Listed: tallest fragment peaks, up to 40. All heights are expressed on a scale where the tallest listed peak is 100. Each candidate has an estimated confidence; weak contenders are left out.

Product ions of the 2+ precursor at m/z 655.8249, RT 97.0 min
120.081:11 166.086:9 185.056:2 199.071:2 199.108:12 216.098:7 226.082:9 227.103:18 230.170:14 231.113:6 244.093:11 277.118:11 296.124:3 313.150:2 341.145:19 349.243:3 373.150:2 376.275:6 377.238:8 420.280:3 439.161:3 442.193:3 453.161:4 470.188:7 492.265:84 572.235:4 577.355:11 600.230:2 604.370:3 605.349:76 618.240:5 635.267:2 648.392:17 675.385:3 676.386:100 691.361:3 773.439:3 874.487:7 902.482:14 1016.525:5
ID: [TMT6plex]-FDLAPENEF, very high, 99%
Modifications: a TMT 6/10/11-plex tag on the N-terminus
Formula: C58[13C]4H88N11[15N]O19
Theoretical neutral mass: 1309.6393 Da
Mass error: -3.1 ppm
Share of listed intensity explained: 90%
Cleavages seen: 8 of 8
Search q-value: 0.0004
Measured neutral mass: 1309.635 Da
Residues whose order the peaks leave open: none
Peaks accounted for:
- imm F, 120.081
- y1, 166.086
- internal-PE-CO, 199.108
- internal-EN-CO, 216.098
- internal-EN-H2O, 226.082
- internal-PE, 227.103
- cleaved tag, 230.170
- internal-EN, 244.093
- y2-H2O, 277.118
- internal-PEN, 341.145
- a1, 349.243
- b1, 377.238
- internal-PENE, 470.188
- b2, 492.265
- a3, 577.355
- b3, 605.349
- y5-NH3, 618.240
- y5, 635.267
- a4, 648.392
- b4, 676.386
- b5, 773.439
- a6, 874.487
- b6, 902.482
- b7, 1016.525

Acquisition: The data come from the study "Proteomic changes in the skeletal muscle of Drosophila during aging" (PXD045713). Sample species: Drosophila melanogaster. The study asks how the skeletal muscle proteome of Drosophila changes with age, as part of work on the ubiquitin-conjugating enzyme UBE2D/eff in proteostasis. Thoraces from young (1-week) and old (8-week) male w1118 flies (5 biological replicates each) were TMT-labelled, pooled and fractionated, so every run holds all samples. Experimental condition: run type: fraction series; strain: w1118; material: thorax (skeletal muscle), male; mixed conditions: age 1 week and 8 weeks; fraction: 11. The digest was prepared with trypsin. MS instrument: Orbitrap Fusion | fragmentation: HCD.